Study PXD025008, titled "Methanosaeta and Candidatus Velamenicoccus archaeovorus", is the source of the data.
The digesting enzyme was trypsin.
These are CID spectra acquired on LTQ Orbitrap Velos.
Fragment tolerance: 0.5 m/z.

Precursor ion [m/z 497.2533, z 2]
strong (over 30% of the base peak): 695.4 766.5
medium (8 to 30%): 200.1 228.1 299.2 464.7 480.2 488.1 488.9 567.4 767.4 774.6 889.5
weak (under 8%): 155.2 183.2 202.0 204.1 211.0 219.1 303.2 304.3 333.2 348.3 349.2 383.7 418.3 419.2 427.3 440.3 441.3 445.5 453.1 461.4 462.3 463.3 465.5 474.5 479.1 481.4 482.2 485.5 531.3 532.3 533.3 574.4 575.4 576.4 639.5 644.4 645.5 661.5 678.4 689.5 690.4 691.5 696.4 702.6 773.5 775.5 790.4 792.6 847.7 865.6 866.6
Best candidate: NLAQAYEGK
Estimated confidence: 99%
PTMs: none; Calculated mass: 992.4927 Da; Precursor error: -0.7 ppm; Bond coverage: 6 of 8; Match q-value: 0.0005; Residues whose order the peaks leave open: A5-Y6, G8-K9
Marked peaks: {"a2": 200.1, "y2": 204.1, "b2": 228.1, "b3": 299.2, "y3": 333.2, "y6++": 348.3, "b4": 427.3, "y8++": 440.3, "prec-H2O++": 488.1, "y5": 567.4, "b6-NH3": 644.4, "b6": 661.5, "y6": 695.4, "y6 isotope": 696.4, "y7": 766.5, "y7 isotope": 767.4, "b7-NH3": 773.5, "b7": 790.4}